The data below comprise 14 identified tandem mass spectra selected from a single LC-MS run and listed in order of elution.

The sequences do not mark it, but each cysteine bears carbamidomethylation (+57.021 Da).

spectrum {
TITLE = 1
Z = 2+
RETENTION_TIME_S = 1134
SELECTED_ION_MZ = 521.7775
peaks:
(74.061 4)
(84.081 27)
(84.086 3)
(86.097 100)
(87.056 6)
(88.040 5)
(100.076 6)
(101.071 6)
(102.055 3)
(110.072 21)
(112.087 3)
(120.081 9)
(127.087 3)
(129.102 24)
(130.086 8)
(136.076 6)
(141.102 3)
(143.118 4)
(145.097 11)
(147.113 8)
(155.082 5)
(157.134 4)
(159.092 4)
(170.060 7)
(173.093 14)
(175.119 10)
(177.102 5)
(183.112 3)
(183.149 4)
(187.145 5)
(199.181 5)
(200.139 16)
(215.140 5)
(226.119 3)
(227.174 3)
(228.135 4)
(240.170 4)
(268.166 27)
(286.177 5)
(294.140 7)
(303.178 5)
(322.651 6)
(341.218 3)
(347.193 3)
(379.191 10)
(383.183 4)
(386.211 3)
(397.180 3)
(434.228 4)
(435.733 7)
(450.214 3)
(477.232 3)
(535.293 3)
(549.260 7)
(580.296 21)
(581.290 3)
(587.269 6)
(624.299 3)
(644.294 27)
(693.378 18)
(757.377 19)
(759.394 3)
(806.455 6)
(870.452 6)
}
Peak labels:
175.119	y1 +R
303.178	y2 +Q
450.214	y3 +M[Oxidation]
587.269	y4 +H
294.140	y4++
644.294	y5 +G
322.651	y5++
757.377	y6 +L
379.191	y6++
435.733	y7++ +I
173.093	b2 +AT
286.177	b3 +I
580.296	y5-CH4SO
693.378	y6-CH4SO
347.193	y6-CH4SO++
155.082	b2-H2O
268.166	b3-H2O
145.097	a2
187.145	int. TI-CO
199.181	int. IL-CO
215.140	int. TI
227.174	int. IL
74.061	imm. T
86.097	imm. L/I
101.071	imm. Q
110.072	imm. H
112.087	imm. R-NH3
ID: ATILGHM[Oxidation]QR
Confidence in the match: near certain, 99%

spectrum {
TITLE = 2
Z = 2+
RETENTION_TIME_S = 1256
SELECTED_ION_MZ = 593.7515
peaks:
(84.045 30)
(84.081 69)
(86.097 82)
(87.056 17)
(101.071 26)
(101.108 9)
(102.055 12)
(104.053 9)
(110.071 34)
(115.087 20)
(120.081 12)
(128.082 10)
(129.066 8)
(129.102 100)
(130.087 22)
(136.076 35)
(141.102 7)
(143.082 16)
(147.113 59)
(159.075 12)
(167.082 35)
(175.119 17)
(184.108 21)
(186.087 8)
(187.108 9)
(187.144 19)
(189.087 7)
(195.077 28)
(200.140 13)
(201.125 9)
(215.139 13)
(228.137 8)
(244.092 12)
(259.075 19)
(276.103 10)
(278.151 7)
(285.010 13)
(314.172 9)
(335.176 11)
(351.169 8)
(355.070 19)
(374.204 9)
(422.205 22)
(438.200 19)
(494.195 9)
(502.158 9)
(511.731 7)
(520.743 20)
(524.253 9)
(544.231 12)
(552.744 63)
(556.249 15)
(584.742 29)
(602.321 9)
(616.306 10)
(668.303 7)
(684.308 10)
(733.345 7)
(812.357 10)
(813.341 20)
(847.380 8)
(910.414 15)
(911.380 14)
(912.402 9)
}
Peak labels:
147.113	y1 +K
278.151	y2 +M
335.176	y3 +G
422.205	y4 +S
668.303	y6 +M[Oxidation]V
911.380	y8 +NE
276.103	b2 +QM[Oxidation]
129.102	y1-H2O
130.087	y1-NH3
259.075	b2-NH3
502.158	b4-NH3
101.071	a1
584.742	precursor-H2O++
84.045	imm. E-H2O
84.081	imm. K-NH3
87.056	imm. N
101.108	imm. K
102.055	imm. E
104.053	imm. M
ID: QM[Oxidation]NEM[Oxidation]VSGMK
Confidence in the match: very likely, 95%

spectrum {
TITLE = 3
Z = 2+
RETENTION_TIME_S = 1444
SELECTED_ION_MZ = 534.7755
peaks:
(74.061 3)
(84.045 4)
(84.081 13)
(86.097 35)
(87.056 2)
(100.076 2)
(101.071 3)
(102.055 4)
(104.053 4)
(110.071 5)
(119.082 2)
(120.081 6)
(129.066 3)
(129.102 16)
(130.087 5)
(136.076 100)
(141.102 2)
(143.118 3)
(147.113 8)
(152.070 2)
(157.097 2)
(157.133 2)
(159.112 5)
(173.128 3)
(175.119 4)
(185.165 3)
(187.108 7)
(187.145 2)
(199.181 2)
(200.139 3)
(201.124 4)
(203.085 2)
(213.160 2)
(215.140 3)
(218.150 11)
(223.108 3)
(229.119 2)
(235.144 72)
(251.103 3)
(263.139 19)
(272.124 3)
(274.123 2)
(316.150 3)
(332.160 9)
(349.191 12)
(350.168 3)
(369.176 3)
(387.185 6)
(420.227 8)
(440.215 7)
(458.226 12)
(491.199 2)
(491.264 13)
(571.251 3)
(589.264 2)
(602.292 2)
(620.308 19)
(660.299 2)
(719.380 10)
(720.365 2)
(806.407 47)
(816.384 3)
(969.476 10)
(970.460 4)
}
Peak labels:
147.113	y1 +K
218.150	y2 +A
349.191	y3 +M
420.227	y4 +A
491.264	y5 +A
620.308	y6 +E
719.380	y7 +V
806.407	y8 +S
969.476	y9 +Y
263.139	b2 +VY
350.168	b3 +S
129.102	y1-H2O
130.087	y1-NH3
200.139	y2-H2O
201.124	y2-NH3
602.292	y6-H2O
332.160	b3-H2O
235.144	a2
159.112	int. SV-CO
187.108	int. SV
203.085	int. AM
223.108	int. YS-CO
229.119	int. VE
251.103	int. YS
272.124	int. EAA
274.123	int. AAM
316.150	int. SVE
387.185	int. SVEA
84.045	imm. E-H2O
84.081	imm. K-NH3
102.055	imm. E
104.053	imm. M
136.076	imm. Y
ID: VYSVEAAMAK
Confidence in the match: near certain, 99%

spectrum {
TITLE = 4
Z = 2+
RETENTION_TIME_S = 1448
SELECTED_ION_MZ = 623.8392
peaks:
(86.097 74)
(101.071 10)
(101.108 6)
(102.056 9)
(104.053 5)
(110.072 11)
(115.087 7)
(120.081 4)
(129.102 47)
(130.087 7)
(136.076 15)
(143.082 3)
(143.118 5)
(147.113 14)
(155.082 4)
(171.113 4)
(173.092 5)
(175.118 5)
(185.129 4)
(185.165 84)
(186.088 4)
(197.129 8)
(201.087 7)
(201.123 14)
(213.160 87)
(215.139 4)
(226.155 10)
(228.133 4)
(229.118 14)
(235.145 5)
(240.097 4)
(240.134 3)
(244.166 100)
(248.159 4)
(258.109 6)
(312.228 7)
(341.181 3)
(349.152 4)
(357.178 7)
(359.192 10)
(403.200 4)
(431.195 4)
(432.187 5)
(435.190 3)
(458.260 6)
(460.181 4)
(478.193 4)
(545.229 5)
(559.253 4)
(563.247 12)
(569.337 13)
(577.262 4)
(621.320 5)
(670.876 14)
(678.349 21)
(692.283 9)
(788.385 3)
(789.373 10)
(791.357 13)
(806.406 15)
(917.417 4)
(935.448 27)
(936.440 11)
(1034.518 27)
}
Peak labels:
147.113	y1 +K
244.166	y2 +P
359.192	y3 +D
458.260	y4 +V
621.320	y5 +Y
678.349	y6 +G
806.406	y7 +Q
935.448	y8 +E
1034.518	y9 +V
213.160	b2 +VL
312.228	b3 +V
569.337	b5 +EQ
129.102	y1-H2O
130.087	y1-NH3
226.155	y2-H2O
341.181	y3-H2O
788.385	y7-H2O
789.373	y7-NH3
185.165	a2
186.088	int. QG
201.123	int. VE-CO
229.118	int. VE
240.097	int. EQ-H2O
258.109	int. EQ
349.152	int. QGY
357.178	int. VEQ
435.190	int. GYVD
478.193	int. EQGY
86.097	imm. L/I
101.071	imm. Q
101.108	imm. K
102.056	imm. E
136.076	imm. Y
ID: VLVEQGYVDPK
Confidence in the match: near certain, 99%

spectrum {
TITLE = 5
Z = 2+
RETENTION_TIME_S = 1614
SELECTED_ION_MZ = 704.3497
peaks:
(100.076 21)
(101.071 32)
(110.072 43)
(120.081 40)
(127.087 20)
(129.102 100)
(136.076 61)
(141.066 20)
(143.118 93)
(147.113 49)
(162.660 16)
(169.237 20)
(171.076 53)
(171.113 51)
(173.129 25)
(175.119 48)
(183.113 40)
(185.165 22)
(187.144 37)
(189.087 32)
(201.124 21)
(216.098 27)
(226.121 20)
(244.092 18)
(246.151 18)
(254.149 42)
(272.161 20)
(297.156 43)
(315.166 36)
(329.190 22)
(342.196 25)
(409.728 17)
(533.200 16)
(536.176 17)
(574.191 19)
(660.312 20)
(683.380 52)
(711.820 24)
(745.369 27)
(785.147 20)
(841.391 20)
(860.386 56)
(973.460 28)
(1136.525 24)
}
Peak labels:
147.113	y1 +K
745.369	y7
860.386	y8 +D
973.460	y9 +L
1136.525	y10 +Y
201.124	b2 +IS
272.161	b3 +A
129.102	y1-H2O
183.113	b2-H2O
254.149	b3-H2O
173.129	a2
110.072	imm. H
120.081	imm. F
136.076	imm. Y
ID: ISAYLDEHGFAGK
Confidence in the match: near certain, 99%

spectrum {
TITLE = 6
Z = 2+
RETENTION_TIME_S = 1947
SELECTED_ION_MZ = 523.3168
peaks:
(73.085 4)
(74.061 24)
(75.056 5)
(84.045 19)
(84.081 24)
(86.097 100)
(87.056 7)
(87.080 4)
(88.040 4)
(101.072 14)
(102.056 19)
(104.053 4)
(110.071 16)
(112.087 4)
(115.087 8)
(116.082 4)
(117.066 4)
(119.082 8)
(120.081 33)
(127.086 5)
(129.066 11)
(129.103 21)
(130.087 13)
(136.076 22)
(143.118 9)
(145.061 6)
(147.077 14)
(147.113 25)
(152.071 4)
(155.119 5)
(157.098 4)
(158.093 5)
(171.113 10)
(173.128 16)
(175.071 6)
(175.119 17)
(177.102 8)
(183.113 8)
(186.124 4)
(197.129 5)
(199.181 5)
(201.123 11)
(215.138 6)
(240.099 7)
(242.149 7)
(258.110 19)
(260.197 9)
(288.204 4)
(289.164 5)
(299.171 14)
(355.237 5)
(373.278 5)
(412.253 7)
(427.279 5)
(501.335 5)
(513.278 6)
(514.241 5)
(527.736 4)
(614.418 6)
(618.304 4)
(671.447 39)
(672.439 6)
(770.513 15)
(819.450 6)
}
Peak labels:
147.113	y1 +K
260.197	y2 +L
373.278	y3 +I
501.335	y4 +Q
614.418	y5 +L
671.447	y6 +G
770.513	y7 +V
175.071	b2 +SS
129.103	y1-H2O
130.087	y1-NH3
427.279	y8-H2O++
258.110	b3-H2O
147.077	a2
299.171	int. GLQ
412.253	int. GLQI
74.061	imm. T
84.045	imm. Q-NH3
84.081	imm. K-NH3
86.097	imm. L/I
101.072	imm. Q
ID: SSTVGLQILK
Confidence in the match: near certain, 99%

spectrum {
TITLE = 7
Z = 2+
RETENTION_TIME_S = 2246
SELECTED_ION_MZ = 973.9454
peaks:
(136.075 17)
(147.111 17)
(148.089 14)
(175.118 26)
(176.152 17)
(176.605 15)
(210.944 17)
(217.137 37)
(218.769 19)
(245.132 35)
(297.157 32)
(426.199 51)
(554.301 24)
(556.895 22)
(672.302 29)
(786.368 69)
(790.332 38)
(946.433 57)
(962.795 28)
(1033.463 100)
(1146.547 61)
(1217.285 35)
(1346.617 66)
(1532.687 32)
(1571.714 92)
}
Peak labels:
175.118	y1 +R
790.332	y8
946.433	y10 +GV
1033.463	y11 +S
1146.547	y12 +I
1346.617	y14 +AE
1571.714	y16 +PQ
786.368	y16++
245.132	b2 +IM
217.137	a2
297.157	int. PQA
426.199	int. PQAE
ID: IMMPQAEISGVAGDDDAAR
Confidence in the match: very likely, 90%

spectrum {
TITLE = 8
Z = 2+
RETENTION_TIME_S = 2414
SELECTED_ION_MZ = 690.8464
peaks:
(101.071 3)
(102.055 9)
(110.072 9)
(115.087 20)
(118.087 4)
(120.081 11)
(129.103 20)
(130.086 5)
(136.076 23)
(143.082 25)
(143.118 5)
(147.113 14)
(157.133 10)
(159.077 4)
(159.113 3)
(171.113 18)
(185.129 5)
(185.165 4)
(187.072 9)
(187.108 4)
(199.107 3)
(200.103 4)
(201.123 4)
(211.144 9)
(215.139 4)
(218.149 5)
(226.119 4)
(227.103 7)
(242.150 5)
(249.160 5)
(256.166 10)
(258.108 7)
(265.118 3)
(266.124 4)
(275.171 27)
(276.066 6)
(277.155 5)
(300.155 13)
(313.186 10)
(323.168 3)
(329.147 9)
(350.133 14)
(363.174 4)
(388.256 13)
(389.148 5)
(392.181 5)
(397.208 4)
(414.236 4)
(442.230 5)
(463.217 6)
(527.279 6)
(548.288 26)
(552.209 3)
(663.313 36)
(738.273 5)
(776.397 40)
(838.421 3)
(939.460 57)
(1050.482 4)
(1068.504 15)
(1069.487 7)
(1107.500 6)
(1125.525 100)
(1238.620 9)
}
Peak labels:
147.113	y1 +K
218.149	y2 +A
275.171	y3 +G
388.256	y4 +I
548.288	y5 +C
663.313	y6 +D
776.397	y7 +L
939.460	y8 +Y
1068.504	y9 +E
1125.525	y10 +G
143.082	b2 +AA
256.166	b3 +I
313.186	b4 +G
442.230	b5 +E
129.103	y1-H2O
130.086	y1-NH3
201.123	y2-NH3
115.087	a2
414.236	a5
143.118	int. IG-CO
157.133	int. AI-CO
159.077	int. GE-CO
171.113	int. IG
185.129	int. AI
187.072	int. GE
242.150	int. AIG
249.160	int. YL-CO
276.066	int. DC
277.155	int. YL
300.155	int. IGE
350.133	int. GEY
389.148	int. LDC
392.181	int. YLD
463.217	int. IGEY
552.209	int. YLDC
102.055	imm. E
136.076	imm. Y
ID: AAIGEYLDCIGAK
Confidence in the match: near certain, 99%

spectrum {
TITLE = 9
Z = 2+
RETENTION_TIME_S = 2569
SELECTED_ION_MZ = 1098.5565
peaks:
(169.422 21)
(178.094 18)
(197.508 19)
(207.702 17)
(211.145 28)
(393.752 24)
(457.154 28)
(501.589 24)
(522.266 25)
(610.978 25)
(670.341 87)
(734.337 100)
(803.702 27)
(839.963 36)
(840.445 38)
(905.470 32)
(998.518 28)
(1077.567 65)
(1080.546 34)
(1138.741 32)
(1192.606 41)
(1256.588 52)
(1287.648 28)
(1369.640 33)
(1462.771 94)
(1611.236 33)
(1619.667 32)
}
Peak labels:
522.266	y4
734.337	y6 +PD
1256.588	y12
905.470	y17++
1077.567	b10
1462.771	b15
670.341	y6-CH4SO
840.445	y8-CH4SO
998.518	y10-CH4SO
ID: LTGDMPLVLHGGTGIPDDM[Oxidation]IK
Confidence in the match: very likely, 90%

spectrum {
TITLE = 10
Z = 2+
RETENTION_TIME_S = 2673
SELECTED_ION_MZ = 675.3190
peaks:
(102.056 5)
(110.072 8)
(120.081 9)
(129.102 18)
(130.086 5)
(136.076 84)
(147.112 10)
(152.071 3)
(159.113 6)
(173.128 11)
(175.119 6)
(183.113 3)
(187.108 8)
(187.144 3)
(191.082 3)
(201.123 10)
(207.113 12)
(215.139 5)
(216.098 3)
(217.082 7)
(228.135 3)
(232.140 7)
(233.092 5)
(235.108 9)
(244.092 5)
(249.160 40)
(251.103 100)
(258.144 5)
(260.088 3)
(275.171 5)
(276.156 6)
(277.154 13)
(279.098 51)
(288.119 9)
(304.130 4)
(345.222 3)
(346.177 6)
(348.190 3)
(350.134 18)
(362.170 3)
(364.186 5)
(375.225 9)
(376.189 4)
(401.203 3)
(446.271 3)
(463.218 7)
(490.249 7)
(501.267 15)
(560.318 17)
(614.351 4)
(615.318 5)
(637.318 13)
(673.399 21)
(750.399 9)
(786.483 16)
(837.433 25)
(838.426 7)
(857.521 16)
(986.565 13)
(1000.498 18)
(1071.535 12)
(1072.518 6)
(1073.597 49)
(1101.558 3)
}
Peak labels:
147.112	y1 +K
276.156	y2 +E
375.225	y3 +V
490.249	y4 +D
637.318	y5 +F
750.399	y6 +I
837.433	y7 +S
1000.498	y8 +Y
1071.535	y9 +A
279.098	b2 +DY
350.134	b3 +A
129.102	y1-H2O
130.086	y1-NH3
258.144	y2-H2O
251.103	a2
173.128	int. SI-CO
183.113	int. SI-H2O
201.123	int. SI
207.113	int. YA-CO
235.108	int. YA
348.190	int. SIF
362.170	int. FDV
376.189	int. IFD
463.218	int. SIFD
102.056	imm. E
120.081	imm. F
136.076	imm. Y
ID: DYAYSIFDVEK
Confidence in the match: near certain, 99%
Likely co-fragmented peptide: YLSEALINTLGR [z=2] - y1 175.119, y2 232.140, b2 277.154, y3 345.222, b3 364.186, y4 446.271, y5 560.318, y6 673.399, y7 786.483, y8 857.521, y9 986.565, y10 1073.597

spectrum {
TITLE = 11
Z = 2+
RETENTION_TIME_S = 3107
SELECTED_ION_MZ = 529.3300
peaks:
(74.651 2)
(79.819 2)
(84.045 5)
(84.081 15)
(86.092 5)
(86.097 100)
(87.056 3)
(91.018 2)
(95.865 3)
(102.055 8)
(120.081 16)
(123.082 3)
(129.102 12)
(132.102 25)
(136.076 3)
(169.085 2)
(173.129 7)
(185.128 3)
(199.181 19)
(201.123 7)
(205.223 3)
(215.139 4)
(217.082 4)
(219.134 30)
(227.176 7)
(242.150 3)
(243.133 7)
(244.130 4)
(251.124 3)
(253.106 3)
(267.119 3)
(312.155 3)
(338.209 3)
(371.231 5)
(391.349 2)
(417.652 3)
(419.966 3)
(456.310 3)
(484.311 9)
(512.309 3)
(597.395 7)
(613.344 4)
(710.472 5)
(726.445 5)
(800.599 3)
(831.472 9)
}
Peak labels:
132.102	y1 +L
219.134	y2 +S
831.472	y7
227.176	b2 +IL
484.311	b4 +KE
597.395	b5 +I
710.472	b6 +L
201.123	y2-H2O
199.181	a2
215.139	int. EI-CO
217.082	int. ES
243.133	int. EI
371.231	int. LKE
84.045	imm. E-H2O
84.081	imm. K-NH3
86.097	imm. L/I
102.055	imm. E
ID: ILKEILESL
Confidence in the match: near certain, 99%

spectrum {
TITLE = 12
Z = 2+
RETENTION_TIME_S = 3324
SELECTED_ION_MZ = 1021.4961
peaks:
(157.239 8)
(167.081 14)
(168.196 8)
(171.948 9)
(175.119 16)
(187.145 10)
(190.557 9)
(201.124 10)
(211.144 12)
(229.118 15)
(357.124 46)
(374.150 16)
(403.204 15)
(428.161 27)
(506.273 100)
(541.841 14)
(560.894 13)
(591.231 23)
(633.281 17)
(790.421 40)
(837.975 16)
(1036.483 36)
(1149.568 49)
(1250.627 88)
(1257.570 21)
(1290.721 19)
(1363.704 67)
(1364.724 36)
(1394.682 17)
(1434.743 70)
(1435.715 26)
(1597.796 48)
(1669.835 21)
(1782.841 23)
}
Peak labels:
175.119	y1 +R
506.273	y4 +PFS
790.421	y7 +QGV
1036.483	y9 +MD
1149.568	y10 +L
1250.627	y11 +T
1363.704	y12 +L
1434.743	y13 +A
1597.796	y14 +Y
374.150	b3 +QMN
357.124	b3-NH3
428.161	b4-NH3
591.231	b5-NH3
ID: QMNAYALTLMDQGVPFSR
Confidence in the match: near certain, 99%

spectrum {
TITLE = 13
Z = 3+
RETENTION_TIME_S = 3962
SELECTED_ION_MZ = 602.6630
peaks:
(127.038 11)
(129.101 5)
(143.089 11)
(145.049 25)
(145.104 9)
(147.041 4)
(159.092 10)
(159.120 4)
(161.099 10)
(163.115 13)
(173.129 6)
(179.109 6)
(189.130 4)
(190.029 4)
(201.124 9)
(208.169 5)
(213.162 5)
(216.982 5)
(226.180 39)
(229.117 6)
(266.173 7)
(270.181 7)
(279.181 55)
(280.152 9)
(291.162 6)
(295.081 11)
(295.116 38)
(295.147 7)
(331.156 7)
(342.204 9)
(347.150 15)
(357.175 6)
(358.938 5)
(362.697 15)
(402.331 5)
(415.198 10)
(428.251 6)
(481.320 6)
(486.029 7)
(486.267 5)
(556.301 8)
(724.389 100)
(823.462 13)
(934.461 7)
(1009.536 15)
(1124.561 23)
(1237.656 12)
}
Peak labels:
556.301	y4
724.389	y6 +PA
362.697	y6++
823.462	y7 +V
1009.536	y8 +W
1124.561	y9 +D
1237.656	y10 +L
357.175	b4
270.181	int. IGV
342.204	int. ILD
415.198	int. LDW
159.092	imm. W
ID: ADIGVILDWVPAHFPR
Confidence in the match: very likely, 90%

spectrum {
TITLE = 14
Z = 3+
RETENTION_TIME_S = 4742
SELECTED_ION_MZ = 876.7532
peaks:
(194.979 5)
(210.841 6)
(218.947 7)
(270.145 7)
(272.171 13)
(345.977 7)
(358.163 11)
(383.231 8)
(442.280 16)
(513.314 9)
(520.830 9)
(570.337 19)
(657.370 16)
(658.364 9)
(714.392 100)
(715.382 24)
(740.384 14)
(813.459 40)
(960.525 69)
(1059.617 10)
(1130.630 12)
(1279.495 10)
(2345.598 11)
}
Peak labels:
272.171	y2 +PR
442.280	y4 +GL
513.314	y5 +A
570.337	y6 +G
657.370	y7 +S
714.392	y8 +G
813.459	y9 +V
960.525	y10 +F
1130.630	y12 +AV
740.384	y15++ +GYE
270.145	b3-H2O
383.231	b4-H2O
358.163	int. IDE
ID: SVTIDELM[Oxidation]EDGYEAVFVGSGAGLPR
Confidence in the match: very likely, 90%

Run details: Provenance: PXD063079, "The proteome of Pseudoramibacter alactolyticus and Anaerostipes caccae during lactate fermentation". The study covers Anaerostipes caccae and Pseudoramibacter alactolyticus. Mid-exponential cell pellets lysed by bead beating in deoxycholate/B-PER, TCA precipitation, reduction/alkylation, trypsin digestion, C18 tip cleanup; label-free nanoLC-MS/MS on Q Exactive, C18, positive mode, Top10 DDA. Sample conditions: material: cells; time: mid-exponential phase. Digested with trypsin. Instrument and fragmentation method: Q Exactive, HCD.